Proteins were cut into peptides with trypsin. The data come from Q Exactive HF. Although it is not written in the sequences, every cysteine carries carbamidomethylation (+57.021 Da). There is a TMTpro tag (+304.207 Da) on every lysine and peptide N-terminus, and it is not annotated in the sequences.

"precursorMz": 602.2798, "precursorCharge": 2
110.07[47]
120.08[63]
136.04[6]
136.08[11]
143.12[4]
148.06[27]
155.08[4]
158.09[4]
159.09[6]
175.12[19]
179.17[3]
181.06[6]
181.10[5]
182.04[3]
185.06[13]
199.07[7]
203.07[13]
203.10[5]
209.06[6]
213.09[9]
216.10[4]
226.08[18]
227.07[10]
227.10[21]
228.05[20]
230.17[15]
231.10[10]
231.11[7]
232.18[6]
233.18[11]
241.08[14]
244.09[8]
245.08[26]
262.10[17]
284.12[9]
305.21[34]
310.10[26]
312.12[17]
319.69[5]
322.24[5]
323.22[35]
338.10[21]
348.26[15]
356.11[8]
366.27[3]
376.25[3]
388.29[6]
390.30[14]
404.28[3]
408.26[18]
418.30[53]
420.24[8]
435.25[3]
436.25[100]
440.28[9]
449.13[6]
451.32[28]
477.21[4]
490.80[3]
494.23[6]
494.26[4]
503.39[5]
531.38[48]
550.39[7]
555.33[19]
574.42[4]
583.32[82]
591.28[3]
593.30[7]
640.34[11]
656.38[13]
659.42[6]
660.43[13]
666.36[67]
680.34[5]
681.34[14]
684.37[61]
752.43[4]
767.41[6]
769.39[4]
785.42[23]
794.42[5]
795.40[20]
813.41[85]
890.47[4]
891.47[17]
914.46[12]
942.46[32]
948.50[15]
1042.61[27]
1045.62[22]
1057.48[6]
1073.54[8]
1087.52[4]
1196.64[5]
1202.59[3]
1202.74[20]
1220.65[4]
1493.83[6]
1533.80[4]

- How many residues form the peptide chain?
  The peptide is 7 residues long.

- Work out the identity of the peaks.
  148.06 y(1)
262.10 y(2)
436.25 b(1)
583.32 b(2)
684.37 b(3)
813.41 b(4)
942.46 b(5)
244.09 y(2)-H2O
245.08 y(2)-NH3
666.36 b(3)-H2O
795.40 b(4)-H2O
408.26 a(1)
555.33 a(2)
656.38 a(3)
785.42 a(4)
914.46 a(5)
120.08 Imm-F
305.21 cleaved tag

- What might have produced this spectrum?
  MFTEENE, 99%